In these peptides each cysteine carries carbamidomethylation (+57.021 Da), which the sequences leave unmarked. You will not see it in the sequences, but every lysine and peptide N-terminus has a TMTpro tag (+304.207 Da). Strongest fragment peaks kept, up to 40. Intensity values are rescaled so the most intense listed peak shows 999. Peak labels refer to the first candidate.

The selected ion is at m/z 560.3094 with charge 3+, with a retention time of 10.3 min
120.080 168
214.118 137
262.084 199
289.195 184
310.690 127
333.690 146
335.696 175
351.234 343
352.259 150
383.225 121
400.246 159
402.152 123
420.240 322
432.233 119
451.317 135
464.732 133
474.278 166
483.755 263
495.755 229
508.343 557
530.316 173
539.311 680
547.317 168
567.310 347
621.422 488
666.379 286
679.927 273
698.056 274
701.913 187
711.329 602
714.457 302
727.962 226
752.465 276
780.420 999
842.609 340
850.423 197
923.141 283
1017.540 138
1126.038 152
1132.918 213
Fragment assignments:
451.317 → y1 +K
508.343 → y2 +G
621.422 → y3 +L
752.465 → y4 +M
420.240 → b1 +D
567.310 → b2 +F
666.379 → b3 +V
780.420 → b4 +N
539.311 → a2
214.118 → VN internal
262.084 → NM[Oxidation] internal
120.080 → imm F
Peptide call: DFVNM[Oxidation]MLGK
Certainty: 90%
Next best: DFVNMM[Oxidation]LGK (5%)
These differ only in where the modification sits.
Modified residues: oxidation on M5
Molecular formula: C62[13C]14H125N13[15N]4O20S2
Calculated monoisotopic mass: 1677.9079 Da
Share of listed intensity explained: 43%
Bonds covered: 8 of 8
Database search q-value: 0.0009
From protein: Allograft inflammatory factor 1-like (AIF1L, Q9BQI0)
Taxon: Homo sapiens
Precursor neutral mass: 1677.906 Da

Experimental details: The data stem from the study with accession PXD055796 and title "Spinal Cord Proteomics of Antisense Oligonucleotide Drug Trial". The sample was obtained from Homo sapiens. The digest was prepared with trypsin. Acquisition: HCD on Orbitrap Astral.